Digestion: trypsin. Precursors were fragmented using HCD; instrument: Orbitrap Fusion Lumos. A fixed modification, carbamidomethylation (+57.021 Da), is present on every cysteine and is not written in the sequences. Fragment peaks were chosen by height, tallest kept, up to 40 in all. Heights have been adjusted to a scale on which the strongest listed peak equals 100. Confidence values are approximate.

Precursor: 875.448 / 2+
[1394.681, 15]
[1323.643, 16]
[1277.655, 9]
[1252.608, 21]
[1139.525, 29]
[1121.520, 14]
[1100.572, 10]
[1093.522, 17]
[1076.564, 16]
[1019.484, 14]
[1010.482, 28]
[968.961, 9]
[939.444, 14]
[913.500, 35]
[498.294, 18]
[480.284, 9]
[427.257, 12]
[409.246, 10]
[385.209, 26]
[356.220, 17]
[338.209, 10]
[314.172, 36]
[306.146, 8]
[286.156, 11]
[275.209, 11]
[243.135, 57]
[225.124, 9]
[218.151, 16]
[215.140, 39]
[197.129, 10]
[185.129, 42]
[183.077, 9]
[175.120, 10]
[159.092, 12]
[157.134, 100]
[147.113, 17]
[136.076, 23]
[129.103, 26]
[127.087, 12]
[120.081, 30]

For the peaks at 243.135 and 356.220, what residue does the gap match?
It works out to 113.085, which fits leucine or isoleucine (L/I) (residue mass 113.084).

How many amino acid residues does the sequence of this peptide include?
Residues: 16.

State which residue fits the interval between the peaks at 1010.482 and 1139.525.
It works out to 129.043, which fits glutamate (E) (residue mass 129.043).

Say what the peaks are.
m/z 157.13: internal IA-CO
m/z 243.14: b2
m/z 185.13: internal IA
m/z 215.14: a2
m/z 314.17: internal ALE
m/z 120.08: immonium F
m/z 1139.53: y10
m/z 1010.48: y9
m/z 129.10: y1-H2O
m/z 385.21: internal AALE
m/z 1252.61: y11
m/z 498.29: b5
m/z 356.22: b3
m/z 147.11: y1
m/z 1323.64: y12
m/z 1394.68: y13
m/z 1121.52: y10-H2O
m/z 939.44: y8
m/z 427.26: b4
m/z 275.21: y2
m/z 338.21: b3-H2O
m/z 409.25: b4-H2O
m/z 225.12: b2-H2O
m/z 480.28: b5-H2O

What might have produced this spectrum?
ELIAALEATFDDADKK
Chance of being right: 99%

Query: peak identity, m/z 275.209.
m/z 275.209, ion y2, the last 2 residues (KK), charge 1+.

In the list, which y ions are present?
y1, y2, y8, y9, y10, y11, y12 and y13.

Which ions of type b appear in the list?
b2, b3, b4 and b5.

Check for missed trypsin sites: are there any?
1 missed, following K15.